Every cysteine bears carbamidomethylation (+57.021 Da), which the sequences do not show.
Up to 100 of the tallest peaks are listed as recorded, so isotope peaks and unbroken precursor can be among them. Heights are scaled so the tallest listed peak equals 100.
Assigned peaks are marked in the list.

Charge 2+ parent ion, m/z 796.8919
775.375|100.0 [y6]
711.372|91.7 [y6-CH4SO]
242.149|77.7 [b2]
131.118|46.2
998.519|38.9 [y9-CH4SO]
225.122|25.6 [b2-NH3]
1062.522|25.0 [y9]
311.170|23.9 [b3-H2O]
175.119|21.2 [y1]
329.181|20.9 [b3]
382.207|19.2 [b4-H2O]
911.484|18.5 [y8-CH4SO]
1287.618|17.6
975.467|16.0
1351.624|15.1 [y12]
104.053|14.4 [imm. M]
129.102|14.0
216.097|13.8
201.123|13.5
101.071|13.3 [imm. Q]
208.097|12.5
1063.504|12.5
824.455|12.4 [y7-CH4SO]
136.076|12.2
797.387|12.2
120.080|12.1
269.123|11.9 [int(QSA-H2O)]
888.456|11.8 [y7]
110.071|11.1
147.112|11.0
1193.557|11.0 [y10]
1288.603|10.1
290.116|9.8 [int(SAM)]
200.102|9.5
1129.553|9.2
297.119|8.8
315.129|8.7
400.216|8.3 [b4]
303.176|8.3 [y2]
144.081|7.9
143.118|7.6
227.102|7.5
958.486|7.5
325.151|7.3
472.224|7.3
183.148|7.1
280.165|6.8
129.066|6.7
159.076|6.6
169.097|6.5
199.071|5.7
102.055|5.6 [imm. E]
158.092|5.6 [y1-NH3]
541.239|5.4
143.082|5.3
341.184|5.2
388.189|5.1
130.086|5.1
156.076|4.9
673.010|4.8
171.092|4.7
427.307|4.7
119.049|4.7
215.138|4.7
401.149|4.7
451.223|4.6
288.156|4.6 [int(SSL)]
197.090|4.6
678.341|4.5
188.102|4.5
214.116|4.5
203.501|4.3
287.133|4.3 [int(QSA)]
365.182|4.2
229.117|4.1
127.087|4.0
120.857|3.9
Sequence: LQSAMSSLPEM(ox)VQR
Certainty: 0.99
Next best: n/a
Modifications: oxidation on M11 | Monoisotopic mass: 1591.7698 Da | Matched intensity: 58% | Bonds covered: 8 of 13 | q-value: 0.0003 | Neutral mass: 1591.769 Da | Order not fixed by the main ion series: L1-Q2, P9-V12

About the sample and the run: Proteins were cut into peptides with trypsin. Acquired on Q Exactive. Charge deconvolution was applied to those fragments whose charge was readable.